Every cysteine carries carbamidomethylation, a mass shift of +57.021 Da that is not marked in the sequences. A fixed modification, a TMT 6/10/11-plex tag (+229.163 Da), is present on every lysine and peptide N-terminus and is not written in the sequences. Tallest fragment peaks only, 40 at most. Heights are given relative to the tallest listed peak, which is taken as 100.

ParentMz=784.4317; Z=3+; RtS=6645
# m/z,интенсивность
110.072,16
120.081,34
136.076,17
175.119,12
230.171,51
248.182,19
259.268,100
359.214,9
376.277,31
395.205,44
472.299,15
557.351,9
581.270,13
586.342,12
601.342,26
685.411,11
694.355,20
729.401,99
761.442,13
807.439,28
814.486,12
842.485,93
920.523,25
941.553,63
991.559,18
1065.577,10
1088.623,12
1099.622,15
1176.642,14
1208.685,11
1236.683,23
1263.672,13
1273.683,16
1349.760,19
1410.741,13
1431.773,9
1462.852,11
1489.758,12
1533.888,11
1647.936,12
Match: EIEQLVFSGQAILLADGYR 99%
PTMs: only the fixed ones
Chemical formula: C104[13C]4H172N25[15N]O32
Bond coverage: 15 of 18
Species: Bacillus subtilis
Measured neutral mass: 2350.273 Da
Assignments:
175.119	y1
395.205	y3
581.270	y5
694.355	y6
807.439	y7
920.523	y8
991.559	y9
1176.642	y11
1263.672	y12
1410.741	y13
359.214	b1
472.299	b2
601.342	b3
729.401	b4
842.485	b5
941.553	b6
1088.623	b7
1431.773	b11
814.486	a5
120.081	immonium F
136.076	immonium Y
230.171	tag ion

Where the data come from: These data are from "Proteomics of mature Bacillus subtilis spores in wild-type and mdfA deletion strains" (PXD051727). The origin of the sample is Bacillus subtilis PY79. Conditions of this sample: strain: PY79; material: mature spores; extract: high pH reversed-phase peptide fraction; fraction: 5. For digestion, trypsin was used. Instrument for these spectra: Orbitrap Fusion.